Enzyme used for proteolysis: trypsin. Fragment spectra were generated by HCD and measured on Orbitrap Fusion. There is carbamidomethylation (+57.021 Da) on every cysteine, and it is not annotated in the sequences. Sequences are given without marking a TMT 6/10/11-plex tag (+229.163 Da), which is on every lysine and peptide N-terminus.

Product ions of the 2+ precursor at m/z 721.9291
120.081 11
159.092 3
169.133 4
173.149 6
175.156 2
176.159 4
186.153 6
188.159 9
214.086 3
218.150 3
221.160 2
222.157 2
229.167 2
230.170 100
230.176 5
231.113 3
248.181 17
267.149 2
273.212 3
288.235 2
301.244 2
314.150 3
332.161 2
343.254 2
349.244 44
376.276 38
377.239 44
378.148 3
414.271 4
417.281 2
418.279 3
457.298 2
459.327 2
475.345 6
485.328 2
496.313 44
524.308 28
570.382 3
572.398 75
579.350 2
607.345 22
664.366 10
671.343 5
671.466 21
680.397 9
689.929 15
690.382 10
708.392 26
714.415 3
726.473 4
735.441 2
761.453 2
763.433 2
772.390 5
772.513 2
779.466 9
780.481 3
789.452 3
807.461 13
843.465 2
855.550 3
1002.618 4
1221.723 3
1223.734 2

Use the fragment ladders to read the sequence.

Precursor m/z 721.9291 at 2+ works out to 1441.844 Da neutral mass.

We read the y series from the C-terminus, starting from water plus a proton (19.018):
y1 376.276: +357.258 = K(+229.16)
y2 475.345: +99.069 = V
y3 572.398: +97.053 = P
y4 671.466: +99.068 = V
y5 772.513: +101.047 = T
Going from the last y ion to the whole peptide (MH+): 670.34 = an unresolved gap

b series, N-terminal residue first, counted from a proton (1.007):
b1 377.239: +376.232 = F with the terminal +229.16
b2 524.308: +147.069 = F
b3 671.343: +147.035 = M(+15.99)
b4 772.390: +101.047 = T

The peptide matched here is FFM(ox)TVPVK; its mass is calculated as 1441.841 Da.

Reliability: very strong
Peaks accounted for:
376.276,y1 +K
475.345,y2 +V
572.398,y3 +P
671.466,y4 +V
772.513,y5 +T
377.239,b1 +F
524.308,b2 +F
671.343,b3 +M(ox)
772.390,b4 +T
855.550,y6-CH4SO
1002.618,y7-CH4SO
607.345,b3-CH4SO
708.392,b4-CH4SO
807.461,b5-CH4SO
349.244,a1
496.313,a2
689.929,prec-CH4SO^2
120.081,F immonium
230.170,whole tag